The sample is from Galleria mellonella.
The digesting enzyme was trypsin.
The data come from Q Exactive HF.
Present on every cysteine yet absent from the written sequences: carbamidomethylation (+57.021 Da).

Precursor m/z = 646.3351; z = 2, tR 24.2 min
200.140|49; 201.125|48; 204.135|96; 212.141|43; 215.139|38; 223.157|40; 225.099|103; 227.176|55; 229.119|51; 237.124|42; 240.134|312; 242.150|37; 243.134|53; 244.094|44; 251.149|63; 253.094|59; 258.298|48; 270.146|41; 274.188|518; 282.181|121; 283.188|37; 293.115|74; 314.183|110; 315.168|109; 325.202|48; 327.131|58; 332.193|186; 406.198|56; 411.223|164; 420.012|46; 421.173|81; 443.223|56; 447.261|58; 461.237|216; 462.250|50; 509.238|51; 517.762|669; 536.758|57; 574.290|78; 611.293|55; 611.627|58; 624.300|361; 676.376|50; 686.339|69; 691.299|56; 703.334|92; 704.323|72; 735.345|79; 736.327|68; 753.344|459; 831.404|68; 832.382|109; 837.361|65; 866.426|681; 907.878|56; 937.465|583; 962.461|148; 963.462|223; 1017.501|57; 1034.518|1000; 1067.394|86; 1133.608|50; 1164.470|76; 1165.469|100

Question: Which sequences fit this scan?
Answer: GTVPALEYEQGK [very high]

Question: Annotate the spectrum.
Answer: internal TV = 201.125; y(2)+ = 204.135; internal LE-CO = 215.139; b(3)-H2O+ = 240.134; internal LE = 243.134; internal PAL = 282.181; internal EY = 293.115; y(3)-H2O+ = 314.183; y(3)-NH3+ = 315.168; y(3)+ = 332.193; internal LEY = 406.198; internal PALE = 411.223; internal YEQ = 421.173; y(4)-H2O+ = 443.223; y(4)+ = 461.237; y(9)++ = 517.762; internal PALEY = 574.290; y(5)+ = 624.300; internal PALEYE = 703.334; y(6)+ = 753.344; y(7)+ = 866.426; y(8)+ = 937.465; y(9)+ = 1034.518

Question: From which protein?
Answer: Uncharacterized protein LOC113521242 (LOC113521242, A0A6J1X799), residues 65 to 76.

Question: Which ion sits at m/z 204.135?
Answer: m/z 204.135 is assigned as y(2)+, that is, the last 2 residues (GK), charge 1+.

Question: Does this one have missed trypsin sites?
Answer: No, none.